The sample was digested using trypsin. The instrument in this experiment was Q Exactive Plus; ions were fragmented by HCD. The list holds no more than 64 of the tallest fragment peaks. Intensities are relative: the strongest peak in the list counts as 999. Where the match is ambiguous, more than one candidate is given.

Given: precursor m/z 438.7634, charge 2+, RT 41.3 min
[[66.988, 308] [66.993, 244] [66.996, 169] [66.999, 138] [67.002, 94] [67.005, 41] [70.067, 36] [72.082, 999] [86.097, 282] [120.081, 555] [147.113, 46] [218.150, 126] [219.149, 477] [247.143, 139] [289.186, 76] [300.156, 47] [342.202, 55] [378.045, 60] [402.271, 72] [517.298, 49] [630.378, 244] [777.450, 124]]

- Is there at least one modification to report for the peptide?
  The answer is no.

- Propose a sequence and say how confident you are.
  1) VFLDLAAK (prob. 99%)

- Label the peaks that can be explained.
  y1 147.113
y2 218.150
y3 289.186
y4 402.271
y5 517.298
y6 630.378
y7 777.450
b2 247.143
a2 219.149
internal-DLA 300.156
internal-LDL 342.202
imm(V) 72.082
imm(L/I) 86.097
imm(F) 120.081

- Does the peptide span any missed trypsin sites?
  The peptide contains none.

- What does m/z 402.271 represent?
  The ion y4 gives the peak at m/z 402.271; it corresponds to the last 4 residues (LAAK), charge 1+.

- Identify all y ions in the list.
  y1, y2, y3, y4, y5, y6 and y7.

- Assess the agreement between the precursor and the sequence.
  Theoretical m/z 438.7631; mass error +0.7 ppm.